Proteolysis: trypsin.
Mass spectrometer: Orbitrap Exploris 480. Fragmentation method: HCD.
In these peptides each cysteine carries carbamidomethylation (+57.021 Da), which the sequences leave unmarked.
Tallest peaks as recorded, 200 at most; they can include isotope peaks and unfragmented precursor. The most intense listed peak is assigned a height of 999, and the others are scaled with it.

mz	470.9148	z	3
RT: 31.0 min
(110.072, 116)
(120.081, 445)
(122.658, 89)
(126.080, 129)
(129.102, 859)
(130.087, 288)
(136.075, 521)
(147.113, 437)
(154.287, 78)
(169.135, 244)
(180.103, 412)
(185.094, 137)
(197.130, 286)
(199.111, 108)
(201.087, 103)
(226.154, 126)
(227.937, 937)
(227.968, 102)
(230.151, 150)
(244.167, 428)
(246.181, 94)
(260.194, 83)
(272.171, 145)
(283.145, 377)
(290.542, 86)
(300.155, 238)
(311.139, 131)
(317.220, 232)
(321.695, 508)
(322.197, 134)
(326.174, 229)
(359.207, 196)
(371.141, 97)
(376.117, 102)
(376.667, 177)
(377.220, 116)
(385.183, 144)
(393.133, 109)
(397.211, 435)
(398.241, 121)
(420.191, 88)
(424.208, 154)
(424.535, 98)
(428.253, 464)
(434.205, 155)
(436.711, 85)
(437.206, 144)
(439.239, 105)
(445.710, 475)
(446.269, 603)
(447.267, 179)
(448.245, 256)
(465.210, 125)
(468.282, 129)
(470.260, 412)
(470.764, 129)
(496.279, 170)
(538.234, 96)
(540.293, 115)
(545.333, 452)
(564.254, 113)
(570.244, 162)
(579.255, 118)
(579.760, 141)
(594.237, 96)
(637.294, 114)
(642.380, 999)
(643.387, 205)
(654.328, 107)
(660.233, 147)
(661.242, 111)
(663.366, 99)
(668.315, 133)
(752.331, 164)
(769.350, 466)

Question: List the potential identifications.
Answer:
1. TKFYNDPVEAVK, probability 99%

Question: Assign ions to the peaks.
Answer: 120.081 -> immonium F | 129.102 -> y1-H2O | 130.087 -> y1-NH3 | 136.075 -> immonium Y | 147.113 -> y1 | 169.135 -> int PV-CO | 197.130 -> int PV | 201.087 -> int EA | 230.151 -> b2 | 246.181 -> y2 | 283.145 -> int FY-CO | 300.155 -> int VEA | 311.139 -> int FY | 317.220 -> y3 | 321.695 -> y6²⁺ | 322.197 -> y6²⁺ 13C | 326.174 -> int PVE | 359.207 -> b3-H2O | 376.667 -> b6-NH3²⁺ | 377.220 -> b3 | 385.183 -> b6²⁺ | 397.211 -> int PVEA | 428.253 -> y4-H2O | 439.239 -> int KFY | 446.269 -> y4 | 496.279 -> int PVEAV | 545.333 -> y5 | 637.294 -> b5-NH3 | 642.380 -> y6 | 643.387 -> y6 13C | 654.328 -> b5 | 752.331 -> b6-NH3 | 769.350 -> b6

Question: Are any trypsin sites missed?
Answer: 1 in total, after K2.

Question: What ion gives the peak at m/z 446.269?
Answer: m/z 446.269 corresponds to y4, i.e. the last 4 residues (EAVK), charge 1+.

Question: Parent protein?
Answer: Succinyl-CoA:3-ketoacid-coenzyme A transferase (GW7_19761, G5C4R0, Heterocephalus glaber), residues 62 to 73; number of other genes with the same peptide: 1.